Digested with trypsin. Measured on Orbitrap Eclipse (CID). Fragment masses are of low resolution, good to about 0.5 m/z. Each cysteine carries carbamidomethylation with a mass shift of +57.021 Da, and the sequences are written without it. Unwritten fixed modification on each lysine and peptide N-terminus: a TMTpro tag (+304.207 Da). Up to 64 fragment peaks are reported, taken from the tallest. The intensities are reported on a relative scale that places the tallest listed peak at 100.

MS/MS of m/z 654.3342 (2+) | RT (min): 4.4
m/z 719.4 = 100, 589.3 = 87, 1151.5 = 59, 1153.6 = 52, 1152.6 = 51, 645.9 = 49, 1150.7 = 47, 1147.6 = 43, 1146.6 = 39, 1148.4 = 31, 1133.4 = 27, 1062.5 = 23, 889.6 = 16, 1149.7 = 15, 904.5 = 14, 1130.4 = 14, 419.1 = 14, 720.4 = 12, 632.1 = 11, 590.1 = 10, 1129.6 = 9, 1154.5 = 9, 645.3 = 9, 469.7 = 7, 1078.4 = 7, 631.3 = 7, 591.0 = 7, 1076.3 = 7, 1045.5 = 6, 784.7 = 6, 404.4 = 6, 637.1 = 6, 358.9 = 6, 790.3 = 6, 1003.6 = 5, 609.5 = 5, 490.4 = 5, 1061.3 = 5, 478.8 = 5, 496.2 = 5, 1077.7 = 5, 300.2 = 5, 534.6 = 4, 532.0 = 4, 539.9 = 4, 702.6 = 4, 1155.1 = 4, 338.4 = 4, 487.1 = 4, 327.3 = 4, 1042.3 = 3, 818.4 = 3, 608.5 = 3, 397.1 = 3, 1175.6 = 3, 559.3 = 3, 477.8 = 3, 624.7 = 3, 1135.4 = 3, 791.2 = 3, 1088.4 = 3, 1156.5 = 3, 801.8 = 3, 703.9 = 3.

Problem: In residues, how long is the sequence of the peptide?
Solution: A total of 10 residues.

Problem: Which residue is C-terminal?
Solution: Arginine, i.e. R.

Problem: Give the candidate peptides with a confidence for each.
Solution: NANDANSAAR
Est. probability: 0.99

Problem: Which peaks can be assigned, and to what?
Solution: [(589.3, "y6"), (818.4, "y8"), (889.6, "y9"), (419.1, "b1"), (490.4, "b2"), (719.4, "b4"), (790.3, "b5"), (904.5, "b6"), (1062.5, "b8"), (1133.4, "b9"), (300.2, "y3-NH3"), (1045.5, "b8-NH3"), (645.3, "precursor-H2O^2"), (720.4, "b4 13C"), (791.2, "b5 13C")]

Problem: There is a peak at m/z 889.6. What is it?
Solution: m/z 889.6 is labelled y9, which refers to the last 9 residues (ANDANSAAR), charge 1+.

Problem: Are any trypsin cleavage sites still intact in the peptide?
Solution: No site was missed.